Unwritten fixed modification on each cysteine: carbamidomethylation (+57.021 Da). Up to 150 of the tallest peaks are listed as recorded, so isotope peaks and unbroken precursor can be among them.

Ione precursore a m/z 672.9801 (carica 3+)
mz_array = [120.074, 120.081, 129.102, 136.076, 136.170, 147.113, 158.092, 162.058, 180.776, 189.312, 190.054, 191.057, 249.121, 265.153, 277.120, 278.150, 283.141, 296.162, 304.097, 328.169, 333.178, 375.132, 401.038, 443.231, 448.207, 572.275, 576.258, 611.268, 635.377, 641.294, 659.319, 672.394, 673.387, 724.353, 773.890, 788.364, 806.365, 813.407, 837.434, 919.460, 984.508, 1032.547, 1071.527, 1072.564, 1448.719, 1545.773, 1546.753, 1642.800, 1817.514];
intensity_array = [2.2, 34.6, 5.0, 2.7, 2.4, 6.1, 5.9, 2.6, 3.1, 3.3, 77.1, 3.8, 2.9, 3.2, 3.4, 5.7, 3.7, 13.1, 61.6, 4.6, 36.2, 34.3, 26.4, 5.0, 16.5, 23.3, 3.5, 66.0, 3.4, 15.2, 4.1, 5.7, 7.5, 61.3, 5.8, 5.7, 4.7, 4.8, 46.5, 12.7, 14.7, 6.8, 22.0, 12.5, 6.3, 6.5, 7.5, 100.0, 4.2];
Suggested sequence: [Acetyl]-M[Oxidation]NAPPTFESFLLYDGEK, probability 99%
Elemental formula: C92H133N19O30S
Monoisotopic mass: 2015.9186 Da
Precursor error: -0.1 ppm
Share of listed intensity explained: 80%
Bonds covered: 12 of 16
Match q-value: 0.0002
From protein: DNA-directed RNA polymerase II subunit RPB11 (LOC118266972, A0A2H1WXU7)
Residues: 1-17
Ion assignments: y14 at 1642.800, b1 at 190.054, y5 at 611.268, b2 at 304.097, y6 at 724.353, y7 at 837.434, y3 at 333.178, Imm-F at 120.081, b3 at 375.132, internal-PPTFE at 572.275, y9 at 1071.527, y4 at 448.207, y8 at 984.508, internal-PPT at 296.162, y13 at 1545.773, y1 at 147.113, internal-PPT-H2O at 278.150, internal-PPTF at 443.231, y1-H2O at 129.102, b1 isotope at 191.057, internal-NAP at 283.141, internal-FE at 277.120, Imm-Y at 136.076, a1 at 162.058

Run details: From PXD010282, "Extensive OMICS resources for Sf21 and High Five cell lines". The study's record names Spodoptera frugiperda and Trichoplusia ni. Sample details: strain: High Five; material: cells; extract: tryptic peptides, high pH reversed-phase prefractionated; method: MaxQuant Andromeda peak list, HCD FTMS. Cleavage enzyme: trypsin. The software merged each recognised isotope cluster into one peak at charge 1.